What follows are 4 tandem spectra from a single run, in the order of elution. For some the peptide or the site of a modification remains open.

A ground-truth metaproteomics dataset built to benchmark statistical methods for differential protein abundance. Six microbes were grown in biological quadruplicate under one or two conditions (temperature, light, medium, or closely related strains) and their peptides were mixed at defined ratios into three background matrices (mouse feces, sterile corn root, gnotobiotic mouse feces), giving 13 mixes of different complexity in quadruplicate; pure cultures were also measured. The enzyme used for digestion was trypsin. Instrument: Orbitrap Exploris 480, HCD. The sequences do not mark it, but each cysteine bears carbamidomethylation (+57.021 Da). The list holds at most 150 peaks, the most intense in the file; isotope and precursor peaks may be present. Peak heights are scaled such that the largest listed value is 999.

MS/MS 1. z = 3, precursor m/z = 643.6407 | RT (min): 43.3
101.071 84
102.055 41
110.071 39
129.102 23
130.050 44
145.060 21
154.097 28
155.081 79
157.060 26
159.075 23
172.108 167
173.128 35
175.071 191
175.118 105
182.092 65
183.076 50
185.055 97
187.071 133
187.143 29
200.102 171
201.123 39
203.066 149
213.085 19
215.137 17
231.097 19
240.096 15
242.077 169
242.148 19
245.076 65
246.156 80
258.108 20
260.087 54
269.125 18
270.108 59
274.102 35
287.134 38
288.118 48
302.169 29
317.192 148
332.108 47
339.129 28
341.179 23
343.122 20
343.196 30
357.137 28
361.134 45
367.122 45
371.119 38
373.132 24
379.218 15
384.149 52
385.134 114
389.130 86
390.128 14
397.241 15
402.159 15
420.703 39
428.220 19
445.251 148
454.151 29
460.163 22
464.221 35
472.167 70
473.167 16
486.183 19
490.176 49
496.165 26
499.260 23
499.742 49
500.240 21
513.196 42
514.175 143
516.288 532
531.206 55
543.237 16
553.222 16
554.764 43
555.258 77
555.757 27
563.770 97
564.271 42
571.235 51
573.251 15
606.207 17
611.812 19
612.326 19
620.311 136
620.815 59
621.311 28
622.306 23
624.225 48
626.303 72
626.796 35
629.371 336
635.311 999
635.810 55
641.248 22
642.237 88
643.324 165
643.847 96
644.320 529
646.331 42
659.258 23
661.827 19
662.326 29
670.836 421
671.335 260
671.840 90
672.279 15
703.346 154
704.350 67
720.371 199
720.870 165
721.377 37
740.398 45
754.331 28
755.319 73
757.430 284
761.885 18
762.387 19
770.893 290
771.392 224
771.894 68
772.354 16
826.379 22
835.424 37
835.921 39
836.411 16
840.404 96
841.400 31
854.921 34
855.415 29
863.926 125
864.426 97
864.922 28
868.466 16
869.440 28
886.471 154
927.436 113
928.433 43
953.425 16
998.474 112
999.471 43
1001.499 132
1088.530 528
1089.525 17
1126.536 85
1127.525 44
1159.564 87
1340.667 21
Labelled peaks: 175.118 y1 +R; 246.156 y2 +A; 445.251 y4 +AQ; 646.331 y7 +GSG; 703.346 y8 +G; 840.404 y9 +H; 420.703 y9 2+; 927.436 y10 +S; 464.221 y10 2+; 998.474 y11 +A; 499.742 y11 2+; 1126.536 y12 +Q; 563.770 y12 2+; 620.311 y13 2+ +I; 1340.667 y14 +T; 670.836 y14 2+; 720.371 y15 2+ +V; 770.893 y16 2+ +T; 863.926 y18 2+ +GE; 203.066 b2 +DS; 260.087 b3 +G; 389.130 b4 +E; 490.176 b5 +T; 428.220 y4-NH3; 554.764 y12-H2O 2+; 555.258 y12-NH3 2+; 661.827 y14-H2O 2+; 662.326 y14-NH3 2+; 761.885 y16-H2O 2+; 762.387 y16-NH3 2+; 854.921 y18-H2O 2+; 185.055 b2-H2O; 242.077 b3-H2O; 371.119 b4-H2O; 472.167 b5-H2O; 571.235 b6-H2O; 672.279 b7-H2O; 175.071 a2; 361.134 a4; 270.108 GET-H2O internal; 274.102 SGE internal; 288.118 GET internal; 302.169 TVT internal; 343.196 TIQ internal; 101.071 immonium Q; 102.055 immonium E; 110.071 immonium H; 473.167 b5-H2O isotope; 500.240 y11 2+ isotope; 555.757 y12-NH3 2+ isotope; 564.271 y12 2+ isotope; 620.815 y13 2+ isotope; 671.335 y14 2+ isotope; 671.840 y14 2+ 2nd isotope; 704.350 y8 isotope; 720.870 y15 2+ isotope; 721.377 y15 2+ 2nd isotope; 771.392 y16 2+ isotope; 771.894 y16 2+ 2nd isotope; 841.400 y9 isotope; 864.426 y18 2+ isotope; 864.922 y18 2+ 2nd isotope; 928.433 y10 isotope; 999.471 y11 isotope
Peptide: DSGETVTIQASHGGSGAQAR
Reliability: 0.99
Molecular formula: C76H125N27O32
Precursor error: +1.0 ppm
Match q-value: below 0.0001
Residues whose order the peaks leave open: D1-S2, G14-G16, A17-Q18
Looks chimeric with: QASDEQIAQAAR, charge 2, m/z 644.32; its peaks: 200.102 b2; 287.134 b3; 317.192 y3; 402.159 b4; 516.288 y5; 531.206 b5; 629.371 y6; 659.258 b6; 757.430 y7; 886.471 y8; 1001.499 y9; 1088.530 y10; 1159.564 y11

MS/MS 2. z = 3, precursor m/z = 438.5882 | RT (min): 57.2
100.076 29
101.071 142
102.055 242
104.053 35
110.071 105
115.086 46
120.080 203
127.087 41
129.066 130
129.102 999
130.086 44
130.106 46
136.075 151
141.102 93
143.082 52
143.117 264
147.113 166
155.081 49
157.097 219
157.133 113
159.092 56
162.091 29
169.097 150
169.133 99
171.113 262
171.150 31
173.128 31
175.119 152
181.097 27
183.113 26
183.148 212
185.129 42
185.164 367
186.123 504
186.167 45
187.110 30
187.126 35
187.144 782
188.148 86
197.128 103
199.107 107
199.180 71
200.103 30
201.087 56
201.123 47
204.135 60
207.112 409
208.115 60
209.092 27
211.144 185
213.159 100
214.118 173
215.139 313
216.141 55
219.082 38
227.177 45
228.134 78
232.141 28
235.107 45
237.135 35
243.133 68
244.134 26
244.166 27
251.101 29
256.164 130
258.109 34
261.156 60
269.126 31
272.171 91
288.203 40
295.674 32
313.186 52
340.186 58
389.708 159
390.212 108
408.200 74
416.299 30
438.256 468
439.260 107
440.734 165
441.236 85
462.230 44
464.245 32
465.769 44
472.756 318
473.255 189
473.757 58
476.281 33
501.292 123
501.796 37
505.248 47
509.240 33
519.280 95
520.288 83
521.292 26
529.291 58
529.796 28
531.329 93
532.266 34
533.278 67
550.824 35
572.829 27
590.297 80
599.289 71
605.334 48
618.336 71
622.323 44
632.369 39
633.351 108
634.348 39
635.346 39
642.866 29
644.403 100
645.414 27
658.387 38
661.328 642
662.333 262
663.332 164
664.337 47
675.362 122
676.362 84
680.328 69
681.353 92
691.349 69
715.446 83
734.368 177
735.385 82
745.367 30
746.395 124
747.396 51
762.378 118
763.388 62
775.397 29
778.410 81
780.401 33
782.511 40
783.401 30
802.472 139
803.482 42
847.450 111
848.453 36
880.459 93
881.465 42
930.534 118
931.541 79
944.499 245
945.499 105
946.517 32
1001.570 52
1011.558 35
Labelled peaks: 175.119 y1 +R; 416.299 y3 +LK; 531.329 y4 +D; 644.403 y5 +I; 715.446 y6 +A; 802.472 y7 +S; 930.534 y9 +GA; 465.769 y9 2+; 1001.570 y10 +A; 501.292 y10 2+; 550.824 y11 2+ +V; 214.118 b2 +NV; 313.186 b3 +V; 1011.558 b11; 880.459 b10-H2O; 186.123 a2; 187.126 a2 isotope; 501.796 y10 2+ isotope; 803.482 y7 isotope; 881.465 b10-H2O isotope; 931.541 y9 isotope
Peptide: NVVAGASAIDLKR
Reliability: 0.90
Molecular formula: C56H100N18O18
Precursor error: -2.7 ppm
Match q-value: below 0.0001
Residues whose order the peaks leave open: N1-V2, G5-A6

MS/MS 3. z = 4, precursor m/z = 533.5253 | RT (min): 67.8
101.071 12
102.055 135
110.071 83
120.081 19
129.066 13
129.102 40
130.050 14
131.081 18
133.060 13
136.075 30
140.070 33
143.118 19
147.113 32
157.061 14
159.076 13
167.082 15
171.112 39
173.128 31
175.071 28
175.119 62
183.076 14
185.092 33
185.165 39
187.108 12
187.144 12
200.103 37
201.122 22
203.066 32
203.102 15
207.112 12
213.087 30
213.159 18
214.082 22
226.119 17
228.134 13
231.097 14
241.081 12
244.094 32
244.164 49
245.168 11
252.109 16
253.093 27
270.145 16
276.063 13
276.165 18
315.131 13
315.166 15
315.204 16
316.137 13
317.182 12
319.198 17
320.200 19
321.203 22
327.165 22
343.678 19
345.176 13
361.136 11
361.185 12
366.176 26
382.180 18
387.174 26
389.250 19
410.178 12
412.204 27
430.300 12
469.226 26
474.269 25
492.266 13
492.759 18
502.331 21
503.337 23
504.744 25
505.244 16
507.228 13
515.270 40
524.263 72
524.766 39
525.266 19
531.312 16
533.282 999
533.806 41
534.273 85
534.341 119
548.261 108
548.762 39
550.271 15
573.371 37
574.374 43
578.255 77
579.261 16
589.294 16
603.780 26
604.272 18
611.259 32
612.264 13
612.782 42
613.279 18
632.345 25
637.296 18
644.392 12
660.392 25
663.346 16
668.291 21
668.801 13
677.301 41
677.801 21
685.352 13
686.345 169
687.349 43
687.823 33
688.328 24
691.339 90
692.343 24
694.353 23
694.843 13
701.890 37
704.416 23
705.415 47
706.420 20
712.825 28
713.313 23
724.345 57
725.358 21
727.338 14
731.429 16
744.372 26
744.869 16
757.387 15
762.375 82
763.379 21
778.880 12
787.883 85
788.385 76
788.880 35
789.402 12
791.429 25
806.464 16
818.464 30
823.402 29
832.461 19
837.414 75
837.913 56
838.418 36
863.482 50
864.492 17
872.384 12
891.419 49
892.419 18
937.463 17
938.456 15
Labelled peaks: 175.119 y1 +R; 872.384 y7; 637.296 y10 2+ +CLK; 687.823 y11 2+ +T; 744.372 y12 2+ +L; 787.883 y13 2+ +S; 837.414 y14 2+ +V; 937.463 y16 2+ +SI; 171.112 b2 +IG; 345.176 b4 +SS; 778.880 y13-H2O 2+; 327.165 b4-H2O; 143.118 a2; 317.182 a4; 101.071 immonium Q; 102.055 immonium E; 110.071 immonium H; 688.328 y11 2+ isotope; 744.869 y12 2+ isotope; 788.385 y13 2+ isotope; 788.880 y13 2+ 2nd isotope; 837.913 y14 2+ isotope; 838.418 y14 2+ 2nd isotope
Peptide: IGSSIVSLTCLKDHEQTSR
Reliability: 0.90
Molecular formula: C88H151N27O32S
Precursor error: -0.9 ppm
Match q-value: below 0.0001
Residues whose order the peaks leave open: I1-G2, C10-K12, D13-S18
Looks chimeric with: SDGTMALITR, charge 2, m/z 532.77; its peaks: 203.066 b2; 276.165 y2; 361.136 b4; 389.250 y3; 502.331 y4; 573.371 y5

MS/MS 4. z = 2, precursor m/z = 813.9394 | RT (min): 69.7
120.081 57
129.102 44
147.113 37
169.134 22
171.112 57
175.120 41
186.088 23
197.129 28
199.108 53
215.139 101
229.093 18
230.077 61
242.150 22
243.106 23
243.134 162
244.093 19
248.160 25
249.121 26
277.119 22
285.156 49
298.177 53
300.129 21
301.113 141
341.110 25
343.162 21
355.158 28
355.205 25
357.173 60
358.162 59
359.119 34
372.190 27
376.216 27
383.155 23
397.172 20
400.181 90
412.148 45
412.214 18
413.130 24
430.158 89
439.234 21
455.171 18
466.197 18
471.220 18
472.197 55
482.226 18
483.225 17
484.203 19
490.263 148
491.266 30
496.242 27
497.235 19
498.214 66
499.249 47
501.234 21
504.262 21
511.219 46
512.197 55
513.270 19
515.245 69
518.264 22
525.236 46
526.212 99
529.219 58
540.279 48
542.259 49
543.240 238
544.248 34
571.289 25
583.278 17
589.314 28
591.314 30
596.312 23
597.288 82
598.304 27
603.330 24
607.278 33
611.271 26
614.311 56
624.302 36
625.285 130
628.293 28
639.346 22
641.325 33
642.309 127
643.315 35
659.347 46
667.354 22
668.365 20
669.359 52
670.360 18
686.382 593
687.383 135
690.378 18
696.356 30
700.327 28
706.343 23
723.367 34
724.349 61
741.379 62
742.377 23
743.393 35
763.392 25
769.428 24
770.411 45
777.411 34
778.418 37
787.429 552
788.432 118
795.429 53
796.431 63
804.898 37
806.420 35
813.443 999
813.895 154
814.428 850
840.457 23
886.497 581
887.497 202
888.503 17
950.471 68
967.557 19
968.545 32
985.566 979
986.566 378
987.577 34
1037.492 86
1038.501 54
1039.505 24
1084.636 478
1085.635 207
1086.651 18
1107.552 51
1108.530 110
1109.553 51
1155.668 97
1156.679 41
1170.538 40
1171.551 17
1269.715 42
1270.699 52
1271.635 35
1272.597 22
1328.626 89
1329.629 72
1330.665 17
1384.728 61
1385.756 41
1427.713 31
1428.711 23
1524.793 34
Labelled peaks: 147.113 y1 +K; 886.497 y10; 985.566 y11 +V; 1270.699 y13 +RE; 1385.756 y14 +D; 171.112 b2 +VA; 242.150 b3 +A; 357.173 b4 +D; 513.270 b5 +R; 642.309 b6 +E; 741.379 b7 +V; 591.314 b13 2+; 129.102 y1-H2O; 967.557 y11-H2O; 968.545 y11-NH3; 496.242 b5-NH3; 624.302 b6-H2O; 625.285 b6-NH3; 723.367 b7-H2O; 724.349 b7-NH3; 1107.552 b12-NH3; 643.315 b6 isotope; 742.377 b7 isotope; 887.497 y10 isotope; 888.503 y10 2nd isotope; 986.566 y11 isotope; 987.577 y11 2nd isotope
Peptide: VAADREVAAAGIGELGK
Reliability: 0.75
Looks chimeric with: TPVGYASGSFGPTTAGR, charge 2, m/z 813.40; its peaks: 175.120 y1; 199.108 b2; 298.177 b3; 659.347 y7; 950.471 y10; 1037.492 y11; 1108.530 y12; 1328.626 y14